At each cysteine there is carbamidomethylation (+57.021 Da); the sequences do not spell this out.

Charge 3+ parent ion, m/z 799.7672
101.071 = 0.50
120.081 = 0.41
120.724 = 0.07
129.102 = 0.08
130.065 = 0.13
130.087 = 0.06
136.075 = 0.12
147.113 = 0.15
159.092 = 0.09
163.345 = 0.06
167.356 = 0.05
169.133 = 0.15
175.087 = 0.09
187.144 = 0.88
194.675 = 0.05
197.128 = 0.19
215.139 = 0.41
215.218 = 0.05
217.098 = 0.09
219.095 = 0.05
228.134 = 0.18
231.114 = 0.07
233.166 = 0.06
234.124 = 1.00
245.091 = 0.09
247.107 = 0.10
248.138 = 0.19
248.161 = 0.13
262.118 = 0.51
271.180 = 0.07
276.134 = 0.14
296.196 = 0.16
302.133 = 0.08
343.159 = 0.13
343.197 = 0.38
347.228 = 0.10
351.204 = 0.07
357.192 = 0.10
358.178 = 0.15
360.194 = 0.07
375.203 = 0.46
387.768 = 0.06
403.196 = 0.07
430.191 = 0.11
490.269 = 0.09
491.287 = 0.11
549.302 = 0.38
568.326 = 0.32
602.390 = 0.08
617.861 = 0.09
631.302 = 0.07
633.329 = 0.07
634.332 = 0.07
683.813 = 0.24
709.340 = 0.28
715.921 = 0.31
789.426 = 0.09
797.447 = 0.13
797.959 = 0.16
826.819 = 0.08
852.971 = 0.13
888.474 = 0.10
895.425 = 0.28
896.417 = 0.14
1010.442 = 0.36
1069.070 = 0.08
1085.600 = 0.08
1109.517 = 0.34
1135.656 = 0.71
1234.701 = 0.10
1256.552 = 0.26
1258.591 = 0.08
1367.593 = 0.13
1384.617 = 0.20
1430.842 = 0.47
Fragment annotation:
| m/z | ion |
|---|---|
| 101.071 | imm Q |
| 120.081 | imm F |
| 129.102 | y1-H2O |
| 130.087 | y1-NH3 |
| 136.075 | imm Y |
| 147.113 | y1 |
| 169.133 | PV-CO internal |
| 197.128 | PV internal |
| 215.139 | y4-NH3²⁺ |
| 228.134 | VQ internal |
| 234.124 | a2 |
| 245.091 | b2-NH3 |
| 248.161 | y2 |
| 262.118 | b2 |
| 296.196 | PVV internal |
| 302.133 | SDV internal |
| 343.159 | DVQ internal |
| 347.228 | y3 |
| 357.192 | b3-H2O |
| 358.178 | b3-NH3 |
| 360.194 | YPV internal |
| 375.203 | b3 |
| 430.191 | SDVQ internal |
| 491.287 | y9²⁺ |
| 568.326 | y11²⁺ |
| 602.390 | y6 |
| 617.861 | y12²⁺ |
| 715.921 | y14²⁺ |
| 797.447 | y15²⁺ |
| 852.971 | y16-NH3²⁺ |
| 1135.656 | y11 |
| 1234.701 | y12 |
| 1430.842 | y14 |
Proposed sequence: NFLSDVQYPVVPGHEIVGVVTK
Conf.: 0.99
Modifications: none
Formula: C111H173N27O32
Backbone bonds with an ion: 11 of 21
Organism: Physcomitrium patens
Precursor neutral mass: 2396.280 Da
Stretches of unproven order: N1-F2, S4-Q7, P9-V10, P12-G13, H14-I16, V17-V19
Probable second peptide in the scan: TIQFVDWCPTGFK, charge 2, m/z 799.89; its peaks: b3 343.197, y3 351.204, b4 490.269, y5 549.302, y8 1010.442

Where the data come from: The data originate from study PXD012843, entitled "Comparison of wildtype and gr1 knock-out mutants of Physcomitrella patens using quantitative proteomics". The sample comes from Physcomitrium patens. The sample: material: protonema; treatment: high light; time: 1 h; mixed genotypes: wild type background (plastid roGFP2 sensor line) and gr1 knockout. Proteolytic enzyme: trypsin. Acquired on Q Exactive with HCD.